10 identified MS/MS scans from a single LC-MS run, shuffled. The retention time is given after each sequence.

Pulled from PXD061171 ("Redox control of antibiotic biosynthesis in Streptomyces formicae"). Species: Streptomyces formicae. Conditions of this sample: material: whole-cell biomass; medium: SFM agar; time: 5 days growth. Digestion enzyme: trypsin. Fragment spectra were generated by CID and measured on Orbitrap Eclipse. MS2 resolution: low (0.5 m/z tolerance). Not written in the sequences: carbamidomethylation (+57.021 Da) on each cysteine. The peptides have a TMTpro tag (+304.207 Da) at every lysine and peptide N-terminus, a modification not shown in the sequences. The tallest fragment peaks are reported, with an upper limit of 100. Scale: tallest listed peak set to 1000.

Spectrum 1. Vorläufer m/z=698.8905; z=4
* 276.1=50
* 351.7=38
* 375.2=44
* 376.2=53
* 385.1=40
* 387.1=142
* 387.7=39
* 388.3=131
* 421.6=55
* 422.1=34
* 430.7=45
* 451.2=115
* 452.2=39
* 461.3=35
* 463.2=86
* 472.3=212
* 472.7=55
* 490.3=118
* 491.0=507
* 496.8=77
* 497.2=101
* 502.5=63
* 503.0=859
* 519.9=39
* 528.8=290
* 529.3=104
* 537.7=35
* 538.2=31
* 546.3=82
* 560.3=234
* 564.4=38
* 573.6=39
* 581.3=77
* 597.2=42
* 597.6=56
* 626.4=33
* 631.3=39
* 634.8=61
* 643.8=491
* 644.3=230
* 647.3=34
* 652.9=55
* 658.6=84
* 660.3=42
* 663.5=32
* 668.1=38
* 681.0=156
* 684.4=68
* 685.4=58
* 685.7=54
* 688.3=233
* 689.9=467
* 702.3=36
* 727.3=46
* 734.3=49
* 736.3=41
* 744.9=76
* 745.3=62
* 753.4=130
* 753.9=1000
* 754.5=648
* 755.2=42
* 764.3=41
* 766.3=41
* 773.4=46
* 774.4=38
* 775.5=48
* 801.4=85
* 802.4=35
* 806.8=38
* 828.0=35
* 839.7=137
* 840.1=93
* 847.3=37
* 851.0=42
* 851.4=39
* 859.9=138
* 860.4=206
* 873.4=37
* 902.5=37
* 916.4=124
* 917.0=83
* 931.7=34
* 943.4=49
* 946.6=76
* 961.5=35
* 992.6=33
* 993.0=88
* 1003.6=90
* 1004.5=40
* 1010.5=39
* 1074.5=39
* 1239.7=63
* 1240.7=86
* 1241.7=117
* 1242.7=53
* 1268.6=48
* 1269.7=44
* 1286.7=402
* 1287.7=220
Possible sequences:
#1 AGGPDASTIKPGETTIQGQVTR (99%)
What each peak is: [(753.9, "b10^2"), (643.8, "y12^2"), (1286.7, "y12"), (560.3, "y5"), (688.3, "y6"), (1287.7, "y12 13C"), (472.3, "b3-H2O"), (860.4, "b7"), (859.9, "y13^2"), (916.4, "y14^2"), (490.3, "b3"), (1003.6, "y9"), (801.4, "y7"), (684.4, "b5-H2O"), (376.2, "b1"), (276.1, "y2"), (943.4, "b8-H2O"), (773.4, "b6"), (375.2, "y3"), (1004.5, "y9 13C"), (1010.5, "y16^2"), (1074.5, "b9"), (902.5, "y8"), (702.3, "b5"), (961.5, "b8")]
tR = 56.1 min

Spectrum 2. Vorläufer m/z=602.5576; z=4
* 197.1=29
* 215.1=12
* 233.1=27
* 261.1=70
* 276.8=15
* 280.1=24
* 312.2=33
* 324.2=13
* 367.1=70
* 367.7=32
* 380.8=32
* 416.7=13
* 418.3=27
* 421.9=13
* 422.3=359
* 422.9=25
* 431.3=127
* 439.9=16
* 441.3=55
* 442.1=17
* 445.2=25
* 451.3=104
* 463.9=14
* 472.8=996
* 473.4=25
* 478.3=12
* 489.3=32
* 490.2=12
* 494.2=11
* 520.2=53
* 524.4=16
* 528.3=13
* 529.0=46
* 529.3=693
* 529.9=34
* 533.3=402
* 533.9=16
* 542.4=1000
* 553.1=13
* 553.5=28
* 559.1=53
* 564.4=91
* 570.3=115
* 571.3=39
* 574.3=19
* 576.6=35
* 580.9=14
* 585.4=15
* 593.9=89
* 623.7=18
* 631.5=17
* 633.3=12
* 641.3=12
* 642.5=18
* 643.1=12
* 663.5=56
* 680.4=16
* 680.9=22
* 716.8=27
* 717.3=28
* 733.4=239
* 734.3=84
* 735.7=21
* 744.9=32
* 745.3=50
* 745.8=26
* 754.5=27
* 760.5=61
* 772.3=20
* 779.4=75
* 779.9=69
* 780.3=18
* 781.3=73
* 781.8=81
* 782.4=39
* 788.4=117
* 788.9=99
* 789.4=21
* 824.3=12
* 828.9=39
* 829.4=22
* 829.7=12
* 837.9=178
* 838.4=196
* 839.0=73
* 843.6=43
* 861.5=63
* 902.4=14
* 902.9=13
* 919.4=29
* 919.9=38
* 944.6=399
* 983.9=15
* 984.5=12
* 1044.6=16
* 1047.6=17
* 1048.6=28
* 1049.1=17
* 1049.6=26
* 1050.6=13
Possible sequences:
#1 LADELEDRIESVYEEHR (99%)
What each peak is: [(733.4, "y5 or b4"), (837.9, "y13^2 or b12^2"), (788.4, "b11^2"), (570.3, "y4"), (781.8, "y12^2"), (441.3, "y3"), (571.3, "y4 13C"), (312.2, "y2"), (489.3, "b2"), (418.3, "b1"), (442.1, "y3 13C"), (490.2, "b2 13C")]
tR = 89.0 min

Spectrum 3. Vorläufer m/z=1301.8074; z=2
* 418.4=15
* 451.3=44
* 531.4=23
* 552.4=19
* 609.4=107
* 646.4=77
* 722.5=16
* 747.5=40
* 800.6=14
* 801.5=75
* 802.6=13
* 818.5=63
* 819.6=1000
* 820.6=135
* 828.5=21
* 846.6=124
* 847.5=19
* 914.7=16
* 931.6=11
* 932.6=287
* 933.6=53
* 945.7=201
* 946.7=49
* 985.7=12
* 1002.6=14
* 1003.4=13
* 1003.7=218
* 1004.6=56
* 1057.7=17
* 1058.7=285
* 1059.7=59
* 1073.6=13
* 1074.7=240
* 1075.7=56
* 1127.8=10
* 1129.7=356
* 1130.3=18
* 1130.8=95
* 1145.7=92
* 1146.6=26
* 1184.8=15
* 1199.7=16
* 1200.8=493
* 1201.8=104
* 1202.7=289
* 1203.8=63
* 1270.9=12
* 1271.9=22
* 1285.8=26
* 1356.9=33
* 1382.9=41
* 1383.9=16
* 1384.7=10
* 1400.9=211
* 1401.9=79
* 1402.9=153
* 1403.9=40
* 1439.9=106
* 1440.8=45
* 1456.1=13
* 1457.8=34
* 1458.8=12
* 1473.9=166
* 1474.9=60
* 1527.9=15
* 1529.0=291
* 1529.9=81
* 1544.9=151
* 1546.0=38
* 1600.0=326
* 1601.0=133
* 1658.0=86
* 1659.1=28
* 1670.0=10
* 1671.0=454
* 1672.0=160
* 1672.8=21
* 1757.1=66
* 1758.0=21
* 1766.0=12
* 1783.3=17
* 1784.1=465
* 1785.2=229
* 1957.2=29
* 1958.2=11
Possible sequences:
#1 LIDTVVLAAVTGAAALPLGTK (99%)
What each peak is: [(819.6, "y5"), (1200.8, "b9"), (1784.1, "b16"), (1671.0, "b15"), (1129.7, "b8"), (1600.0, "b14"), (1529.0, "b13"), (1202.7, "y10"), (932.6, "y6"), (1058.7, "b7"), (1074.7, "y8"), (1785.2, "b16 13C"), (1003.7, "y7"), (1400.9, "b11"), (945.7, "b6"), (1473.9, "y13"), (1672.0, "b15 13C"), (1402.9, "y12"), (1544.9, "y14"), (820.6, "y5 13C"), (1601.0, "b14 13C"), (846.6, "b5"), (609.4, "y3"), (1439.9, "b12-H2O"), (1201.8, "b9 13C"), (1145.7, "y9"), (1658.0, "y15"), (1529.9, "b13 13C"), (1401.9, "b11 13C"), (646.4, "b3"), (801.5, "y5-H2O"), (1757.1, "y16"), (818.5, "a5"), (1203.8, "y10 13C"), (1474.9, "y13 13C"), (1059.7, "b7 13C"), (1004.6, "y7 13C"), (1075.7, "y8 13C"), (933.6, "y6 13C"), (946.7, "b6 13C"), (1440.8, "b12-H2O 13C"), (451.3, "y1"), (1382.9, "b11-H2O"), (747.5, "b4"), (1403.9, "y12 13C"), (1546.0, "y14 13C"), (1457.8, "b12"), (1957.2, "y18"), (1659.1, "y15 13C"), (1285.8, "y11-H2O"), (1146.6, "y9 13C"), (531.4, "b2"), (1271.9, "a10"), (1758.0, "y16 13C"), (828.5, "b5-H2O"), (847.5, "b5 13C"), (552.4, "y2"), (1383.9, "b11-H2O 13C"), (722.5, "y4"), (418.4, "b1"), (1184.8, "y10-H2O"), (1458.8, "b12 13C"), (1958.2, "y18 13C")]
tR = 115.6 min

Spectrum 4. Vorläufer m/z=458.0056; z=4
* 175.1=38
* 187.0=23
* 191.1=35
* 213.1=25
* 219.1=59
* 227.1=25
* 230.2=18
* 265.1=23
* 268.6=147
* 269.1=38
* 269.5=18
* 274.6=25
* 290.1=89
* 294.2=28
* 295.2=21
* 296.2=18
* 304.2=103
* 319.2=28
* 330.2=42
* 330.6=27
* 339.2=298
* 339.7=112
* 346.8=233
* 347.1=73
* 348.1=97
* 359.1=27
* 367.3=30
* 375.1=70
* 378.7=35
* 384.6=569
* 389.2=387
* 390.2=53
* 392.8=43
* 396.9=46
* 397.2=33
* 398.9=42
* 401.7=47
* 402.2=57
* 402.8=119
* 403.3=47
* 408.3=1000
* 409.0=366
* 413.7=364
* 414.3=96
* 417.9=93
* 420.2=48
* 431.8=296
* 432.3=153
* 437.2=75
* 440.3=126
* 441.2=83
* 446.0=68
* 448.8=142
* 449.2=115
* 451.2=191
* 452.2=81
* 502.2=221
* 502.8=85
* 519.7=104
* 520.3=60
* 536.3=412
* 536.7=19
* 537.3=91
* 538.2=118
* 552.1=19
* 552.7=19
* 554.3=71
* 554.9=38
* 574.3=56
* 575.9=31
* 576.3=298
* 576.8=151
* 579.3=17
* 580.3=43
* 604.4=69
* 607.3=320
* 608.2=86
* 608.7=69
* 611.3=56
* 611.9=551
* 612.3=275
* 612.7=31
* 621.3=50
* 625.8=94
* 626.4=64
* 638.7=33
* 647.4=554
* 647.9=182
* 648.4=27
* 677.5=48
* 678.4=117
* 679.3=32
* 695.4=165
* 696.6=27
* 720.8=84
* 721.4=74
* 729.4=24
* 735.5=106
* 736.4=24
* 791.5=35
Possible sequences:
#1 LRDHPDLAAFVDR (99%)
What each peak is: [(408.3, "b8^3"), (384.6, "b7^3"), (647.4, "b9^2"), (611.9, "b8^2"), (536.3, "y4"), (389.2, "y3"), (413.7, "b4^2"), (607.3, "y5"), (576.3, "b7^2"), (502.2, "y9^2"), (268.6, "y4^2"), (678.4, "y6"), (339.7, "y6^2"), (519.7, "b6^2"), (304.2, "y5^2"), (290.1, "y2"), (608.2, "y5 13C"), (720.8, "b10^2"), (574.3, "b2"), (390.2, "y3 13C"), (175.1, "y1"), (791.5, "y7"), (679.3, "y6 13C")]
tR = 66.7 min

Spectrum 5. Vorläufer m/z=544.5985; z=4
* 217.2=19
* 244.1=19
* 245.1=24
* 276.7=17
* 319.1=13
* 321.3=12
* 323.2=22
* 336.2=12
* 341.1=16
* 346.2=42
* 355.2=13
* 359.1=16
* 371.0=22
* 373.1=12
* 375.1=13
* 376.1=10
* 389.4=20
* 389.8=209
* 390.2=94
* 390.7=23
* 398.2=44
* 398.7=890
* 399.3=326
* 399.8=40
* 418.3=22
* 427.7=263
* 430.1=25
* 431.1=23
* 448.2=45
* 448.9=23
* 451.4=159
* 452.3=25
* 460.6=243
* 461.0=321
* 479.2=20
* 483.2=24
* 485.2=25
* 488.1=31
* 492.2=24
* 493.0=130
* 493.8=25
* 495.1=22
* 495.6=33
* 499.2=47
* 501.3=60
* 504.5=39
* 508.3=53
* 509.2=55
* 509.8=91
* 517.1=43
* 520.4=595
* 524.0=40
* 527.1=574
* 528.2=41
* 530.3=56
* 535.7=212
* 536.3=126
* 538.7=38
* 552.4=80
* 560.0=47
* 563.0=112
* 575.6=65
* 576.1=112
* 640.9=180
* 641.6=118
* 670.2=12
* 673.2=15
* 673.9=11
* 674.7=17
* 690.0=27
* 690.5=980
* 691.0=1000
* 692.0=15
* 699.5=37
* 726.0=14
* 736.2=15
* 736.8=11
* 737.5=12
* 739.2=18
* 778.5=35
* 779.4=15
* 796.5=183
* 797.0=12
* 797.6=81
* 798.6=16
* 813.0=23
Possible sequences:
#1 VKLPAYVPFTK (99%)
What each peak is: [(690.5, "b7^2"), (398.7, "y4^2"), (796.5, "y4"), (640.9, "b6^2"), (451.4, "y1"), (552.4, "y2"), (699.5, "y3"), (778.5, "y4-H2O"), (452.3, "y1 13C"), (779.4, "y4-H2O 13C")]
tR = 86.1 min

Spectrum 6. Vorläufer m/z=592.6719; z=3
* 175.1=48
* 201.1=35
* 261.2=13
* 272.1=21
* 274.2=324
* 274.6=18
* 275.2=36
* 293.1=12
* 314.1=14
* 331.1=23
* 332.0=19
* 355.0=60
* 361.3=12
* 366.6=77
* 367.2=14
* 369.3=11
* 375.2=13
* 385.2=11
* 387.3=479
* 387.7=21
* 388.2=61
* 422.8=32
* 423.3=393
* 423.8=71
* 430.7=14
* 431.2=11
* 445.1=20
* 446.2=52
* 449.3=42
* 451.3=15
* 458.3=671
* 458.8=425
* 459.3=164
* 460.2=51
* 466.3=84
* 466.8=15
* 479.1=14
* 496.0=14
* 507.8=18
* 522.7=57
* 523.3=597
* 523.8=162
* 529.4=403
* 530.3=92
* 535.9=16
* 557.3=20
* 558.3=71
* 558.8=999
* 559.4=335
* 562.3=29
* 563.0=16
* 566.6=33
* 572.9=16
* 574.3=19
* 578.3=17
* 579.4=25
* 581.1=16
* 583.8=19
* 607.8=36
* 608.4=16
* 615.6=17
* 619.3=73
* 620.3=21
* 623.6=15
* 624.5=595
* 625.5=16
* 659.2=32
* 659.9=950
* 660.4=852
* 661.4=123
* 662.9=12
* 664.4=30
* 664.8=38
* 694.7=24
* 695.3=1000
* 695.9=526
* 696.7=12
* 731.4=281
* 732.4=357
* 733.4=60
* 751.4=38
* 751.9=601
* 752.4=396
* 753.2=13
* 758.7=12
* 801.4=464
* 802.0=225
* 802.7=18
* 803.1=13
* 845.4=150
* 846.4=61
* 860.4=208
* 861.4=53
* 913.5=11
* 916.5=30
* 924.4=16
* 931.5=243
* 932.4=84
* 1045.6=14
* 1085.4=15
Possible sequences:
#1 AGGELIAEAMAALVR (99%)
What each peak is: [(695.3, "b12^2"), (558.8, "b9^2"), (659.9, "b11^2"), (660.4, "y6"), (458.3, "y4"), (751.9, "b13^2"), (624.5, "b10^2"), (387.3, "y3"), (801.4, "b14^2"), (458.8, "b7^2"), (529.4, "y5"), (732.4, "b5"), (274.2, "y2"), (731.4, "y7"), (931.5, "y9"), (860.4, "y8"), (845.4, "b6"), (661.4, "y6 13C"), (530.3, "y5 13C"), (932.4, "y9 13C"), (466.3, "y9^2"), (619.3, "b4"), (846.4, "b6 13C"), (733.4, "b5 13C"), (522.7, "y10^2"), (861.4, "y8 13C"), (175.1, "y1"), (916.5, "b7"), (579.4, "y11^2"), (620.3, "b4 13C")]
tR = 110.0 min

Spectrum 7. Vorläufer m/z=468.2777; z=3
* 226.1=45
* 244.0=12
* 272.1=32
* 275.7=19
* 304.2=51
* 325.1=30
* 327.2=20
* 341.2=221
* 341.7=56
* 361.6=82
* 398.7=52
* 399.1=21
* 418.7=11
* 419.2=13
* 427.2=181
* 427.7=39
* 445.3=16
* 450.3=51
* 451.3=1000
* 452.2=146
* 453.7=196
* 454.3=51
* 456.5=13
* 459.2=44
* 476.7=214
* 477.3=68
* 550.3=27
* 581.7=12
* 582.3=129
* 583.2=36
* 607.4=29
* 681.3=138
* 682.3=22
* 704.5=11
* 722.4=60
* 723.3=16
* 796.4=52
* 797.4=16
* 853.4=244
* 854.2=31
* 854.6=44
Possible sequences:
#1 NYVDGVK (99%)
What each peak is: [(451.3, "y1"), (853.4, "b5"), (341.2, "b3^2"), (476.7, "b6^2"), (427.2, "b5^2"), (452.2, "y1 13C"), (681.3, "b3"), (582.3, "b2"), (361.6, "y4^2"), (722.4, "y4"), (398.7, "b4^2"), (796.4, "b4"), (304.2, "y3^2"), (583.2, "b2 13C"), (607.4, "y3"), (550.3, "y2"), (682.3, "b3 13C"), (797.4, "b4 13C"), (723.3, "y4 13C")]
tR = 55.3 min

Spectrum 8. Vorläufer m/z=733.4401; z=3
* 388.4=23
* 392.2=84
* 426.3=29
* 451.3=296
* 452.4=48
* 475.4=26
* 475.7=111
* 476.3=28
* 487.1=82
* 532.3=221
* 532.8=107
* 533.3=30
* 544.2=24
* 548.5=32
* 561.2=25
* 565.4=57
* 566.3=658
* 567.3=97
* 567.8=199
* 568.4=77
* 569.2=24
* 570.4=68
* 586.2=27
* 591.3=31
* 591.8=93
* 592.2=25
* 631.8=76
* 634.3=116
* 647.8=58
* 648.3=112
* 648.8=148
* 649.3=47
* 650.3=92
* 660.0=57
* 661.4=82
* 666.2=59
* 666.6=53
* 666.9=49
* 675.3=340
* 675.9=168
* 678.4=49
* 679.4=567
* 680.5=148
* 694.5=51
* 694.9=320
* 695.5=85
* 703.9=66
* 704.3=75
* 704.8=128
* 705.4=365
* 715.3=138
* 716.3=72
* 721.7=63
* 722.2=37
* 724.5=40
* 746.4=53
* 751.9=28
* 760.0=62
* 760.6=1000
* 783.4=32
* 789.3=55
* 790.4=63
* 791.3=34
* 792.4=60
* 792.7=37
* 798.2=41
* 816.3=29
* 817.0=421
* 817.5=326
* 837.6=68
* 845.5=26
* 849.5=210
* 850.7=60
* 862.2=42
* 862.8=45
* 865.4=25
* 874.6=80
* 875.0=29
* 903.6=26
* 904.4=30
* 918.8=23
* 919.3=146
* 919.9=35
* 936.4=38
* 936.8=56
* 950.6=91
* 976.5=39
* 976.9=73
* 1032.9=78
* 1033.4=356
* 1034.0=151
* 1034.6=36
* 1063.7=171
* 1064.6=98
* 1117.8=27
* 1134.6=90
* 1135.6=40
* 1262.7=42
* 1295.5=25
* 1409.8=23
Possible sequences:
#1 AQLGYLIAQSGILDK (99%)
What each peak is: [(760.6, "b12^2"), (566.3, "y2"), (679.4, "y3"), (817.0, "b13^2"), (675.3, "b10^2"), (694.9, "b11-H2O^2"), (451.3, "y1"), (532.3, "b7^2"), (849.5, "y5"), (567.8, "b8^2"), (1063.7, "b7"), (680.5, "y3 13C"), (475.7, "b6^2"), (567.3, "y2 13C"), (950.6, "b6"), (1134.6, "b8"), (661.4, "y3-H2O"), (837.6, "b5"), (703.9, "b11^2"), (850.7, "y5 13C"), (452.4, "y1 13C"), (1262.7, "b9"), (476.3, "a2")]
tR = 97.7 min

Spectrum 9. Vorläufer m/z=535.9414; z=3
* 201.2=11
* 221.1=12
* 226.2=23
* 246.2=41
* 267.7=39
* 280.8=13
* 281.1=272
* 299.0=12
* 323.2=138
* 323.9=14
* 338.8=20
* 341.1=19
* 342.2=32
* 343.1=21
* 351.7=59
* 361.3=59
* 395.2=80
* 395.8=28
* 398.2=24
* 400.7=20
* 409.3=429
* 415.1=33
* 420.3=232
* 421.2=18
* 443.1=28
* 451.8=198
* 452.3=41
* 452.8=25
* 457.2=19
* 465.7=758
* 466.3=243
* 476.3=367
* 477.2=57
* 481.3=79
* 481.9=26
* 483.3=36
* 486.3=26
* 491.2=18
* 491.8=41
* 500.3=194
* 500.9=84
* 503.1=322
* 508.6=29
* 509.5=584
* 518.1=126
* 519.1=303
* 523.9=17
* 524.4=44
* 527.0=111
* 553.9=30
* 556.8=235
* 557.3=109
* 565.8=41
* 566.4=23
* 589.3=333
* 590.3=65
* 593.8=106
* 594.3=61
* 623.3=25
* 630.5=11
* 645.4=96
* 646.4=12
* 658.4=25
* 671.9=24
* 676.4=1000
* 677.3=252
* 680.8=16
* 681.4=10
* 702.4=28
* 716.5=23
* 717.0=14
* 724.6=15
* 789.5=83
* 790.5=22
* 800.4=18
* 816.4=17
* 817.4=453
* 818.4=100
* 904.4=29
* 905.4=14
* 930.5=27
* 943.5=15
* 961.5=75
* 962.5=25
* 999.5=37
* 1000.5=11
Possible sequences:
#1 DPQGDISLDDAR (99%)
What each peak is: [(676.4, "y6"), (465.7, "b6^2"), (509.5, "b7^2"), (817.4, "b5"), (409.3, "b5^2"), (476.3, "y4"), (589.3, "y5"), (677.3, "y6 13C"), (556.8, "b8-H2O^2"), (420.3, "b1"), (500.3, "b7-H2O^2 or b2-NH3"), (323.2, "b3^2"), (593.8, "y11^2"), (818.4, "b5 13C"), (645.4, "b3"), (789.5, "y7"), (395.2, "y7^2"), (481.3, "y9^2"), (961.5, "y9"), (590.3, "y5 13C"), (361.3, "y3"), (477.2, "y4 13C"), (565.8, "b8^2"), (246.2, "y2"), (999.5, "b7-H2O"), (904.4, "y8"), (702.4, "b4"), (930.5, "b6"), (658.4, "y6-H2O"), (962.5, "y9 13C"), (623.3, "b9^2"), (671.9, "b10-H2O^2"), (716.5, "b11^2"), (790.5, "y7 13C"), (338.8, "y6^2"), (421.2, "b1 13C"), (905.4, "y8 13C"), (646.4, "b3 13C")]
tR = 56.1 min

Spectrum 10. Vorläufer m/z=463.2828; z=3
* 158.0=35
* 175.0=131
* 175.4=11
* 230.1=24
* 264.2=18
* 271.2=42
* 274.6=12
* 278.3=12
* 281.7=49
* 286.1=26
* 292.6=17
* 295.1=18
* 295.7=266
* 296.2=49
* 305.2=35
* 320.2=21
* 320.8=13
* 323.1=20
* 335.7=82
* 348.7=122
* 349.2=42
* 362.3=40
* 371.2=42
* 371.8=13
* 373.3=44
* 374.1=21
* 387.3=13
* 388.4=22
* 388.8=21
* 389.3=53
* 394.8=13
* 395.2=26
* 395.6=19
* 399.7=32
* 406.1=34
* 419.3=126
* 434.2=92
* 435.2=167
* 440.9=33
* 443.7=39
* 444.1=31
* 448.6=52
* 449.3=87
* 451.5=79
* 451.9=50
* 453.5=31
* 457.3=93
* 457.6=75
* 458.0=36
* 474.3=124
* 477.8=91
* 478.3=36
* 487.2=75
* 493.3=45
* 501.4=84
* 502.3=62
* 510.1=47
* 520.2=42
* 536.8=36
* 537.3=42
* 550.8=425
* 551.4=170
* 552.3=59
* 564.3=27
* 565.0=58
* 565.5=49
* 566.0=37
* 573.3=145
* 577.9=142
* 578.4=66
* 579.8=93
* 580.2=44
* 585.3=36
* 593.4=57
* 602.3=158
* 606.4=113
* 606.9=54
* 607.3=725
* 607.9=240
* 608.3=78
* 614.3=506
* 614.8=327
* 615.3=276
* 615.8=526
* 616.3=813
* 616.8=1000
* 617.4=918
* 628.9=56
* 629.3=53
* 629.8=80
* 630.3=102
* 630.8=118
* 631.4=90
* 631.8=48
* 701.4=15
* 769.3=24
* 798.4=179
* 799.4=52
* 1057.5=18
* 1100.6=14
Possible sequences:
#1 ERPVQSVLR (99%)
What each peak is: [(607.3, "b8^2"), (550.8, "b7^2"), (295.7, "b2^2"), (798.4, "y7"), (602.3, "y5"), (573.3, "b2-NH3"), (175.0, "y1"), (474.3, "y4"), (434.2, "b1"), (477.8, "y8^2"), (501.4, "b6^2"), (799.4, "y7 13C"), (271.2, "y2-NH3"), (399.7, "y7^2"), (701.4, "y6"), (1100.6, "b7")]
tR = 47.4 min